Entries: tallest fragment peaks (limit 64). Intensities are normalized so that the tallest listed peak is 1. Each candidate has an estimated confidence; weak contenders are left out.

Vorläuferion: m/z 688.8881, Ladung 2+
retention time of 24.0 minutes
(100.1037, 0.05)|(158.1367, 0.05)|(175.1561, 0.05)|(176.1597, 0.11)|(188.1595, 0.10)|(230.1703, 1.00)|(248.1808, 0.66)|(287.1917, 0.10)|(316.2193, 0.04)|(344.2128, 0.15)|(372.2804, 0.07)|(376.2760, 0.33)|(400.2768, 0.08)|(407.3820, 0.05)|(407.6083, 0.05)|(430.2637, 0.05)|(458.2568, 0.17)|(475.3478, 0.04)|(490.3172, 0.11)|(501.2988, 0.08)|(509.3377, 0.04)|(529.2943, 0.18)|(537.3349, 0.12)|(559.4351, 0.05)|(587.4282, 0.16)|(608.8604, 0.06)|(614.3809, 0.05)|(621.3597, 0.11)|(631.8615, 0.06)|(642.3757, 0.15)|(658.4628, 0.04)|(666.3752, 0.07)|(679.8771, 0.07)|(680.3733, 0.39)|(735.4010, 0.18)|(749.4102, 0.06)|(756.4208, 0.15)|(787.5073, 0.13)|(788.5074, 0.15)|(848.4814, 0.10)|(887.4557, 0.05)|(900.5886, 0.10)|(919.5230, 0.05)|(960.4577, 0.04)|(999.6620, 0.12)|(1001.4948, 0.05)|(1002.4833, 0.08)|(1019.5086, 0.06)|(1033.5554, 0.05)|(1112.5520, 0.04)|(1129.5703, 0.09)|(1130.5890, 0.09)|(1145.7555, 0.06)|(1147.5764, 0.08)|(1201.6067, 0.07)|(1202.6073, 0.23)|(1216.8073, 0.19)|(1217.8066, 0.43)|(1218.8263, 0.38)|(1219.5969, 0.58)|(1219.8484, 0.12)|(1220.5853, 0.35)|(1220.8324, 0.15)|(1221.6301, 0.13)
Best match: (+229.16)-NNALNMNK(+229.16) 0.99
PTMs: a TMT 6/10/11-plex tag on the N-terminus and a TMT 6/10/11-plex tag on K8
Formula: C52[13C]8H103N15[15N]2O17S
Calculated mass: 1375.7648 Da
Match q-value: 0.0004
Organism: Homo sapiens
Measured neutral mass: 1375.762 Da
Residues whose order the peaks leave open: none
Peak identities:
(100.1037, 0.05) <?>|(158.1367, 0.05) <?>|(175.1561, 0.05) <?>|(176.1597, 0.11) <?>|(188.1595, 0.10) <?>|(230.1703, 1.00) <intact tag>|(248.1808, 0.66) <?>|(287.1917, 0.10) <?>|(316.2193, 0.04) <a1+>|(344.2128, 0.15) <b1+>|(372.2804, 0.07) <?>|(376.2760, 0.33) <y1+>|(400.2768, 0.08) <?>|(407.3820, 0.05) <?>|(407.6083, 0.05) <?>|(430.2637, 0.05) <a2+>|(458.2568, 0.17) <b2+>|(475.3478, 0.04) <?>|(490.3172, 0.11) <y2+>|(501.2988, 0.08) <a3+>|(509.3377, 0.04) <?>|(529.2943, 0.18) <b3+>|(537.3349, 0.12) <?>|(559.4351, 0.05) <?>|(587.4282, 0.16) <?>|(608.8604, 0.06) <?>|(614.3809, 0.05) <a4+>|(621.3597, 0.11) <y3+>|(631.8615, 0.06) <?>|(642.3757, 0.15) <b4+>|(658.4628, 0.04) <?>|(666.3752, 0.07) <?>|(679.8771, 0.07) <precursor-H2O++>|(680.3733, 0.39) <precursor-NH3++>|(735.4010, 0.18) <y4+>|(749.4102, 0.06) <?>|(756.4208, 0.15) <b5+>|(787.5073, 0.13) <?>|(788.5074, 0.15) <?>|(848.4814, 0.10) <y5+>|(887.4557, 0.05) <b6+>|(900.5886, 0.10) <?>|(919.5230, 0.05) <y6+>|(960.4577, 0.04) <?>|(999.6620, 0.12) <?>|(1001.4948, 0.05) <b7+>|(1002.4833, 0.08) <?>|(1019.5086, 0.06) <?>|(1033.5554, 0.05) <y7+>|(1112.5520, 0.04) <?>|(1129.5703, 0.09) <?>|(1130.5890, 0.09) <?>|(1145.7555, 0.06) <?>|(1147.5764, 0.08) <?>|(1201.6067, 0.07) <?>|(1202.6073, 0.23) <?>|(1216.8073, 0.19) <?>|(1217.8066, 0.43) <?>|(1218.8263, 0.38) <?>|(1219.5969, 0.58) <?>|(1219.8484, 0.12) <?>|(1220.5853, 0.35) <?>|(1220.8324, 0.15) <?>|(1221.6301, 0.13) <?>

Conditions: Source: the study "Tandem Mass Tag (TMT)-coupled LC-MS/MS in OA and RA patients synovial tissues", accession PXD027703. Sample from Homo sapiens. Sample details: run type: fraction series; material: synovial tissue; mixed groups: rheumatoid arthritis pools and osteoarthritis pools; extract: high pH reversed-phase peptide fraction. The peptides come from proteins digested with trypsin. Instrument: Q Exactive (fragmentation by HCD).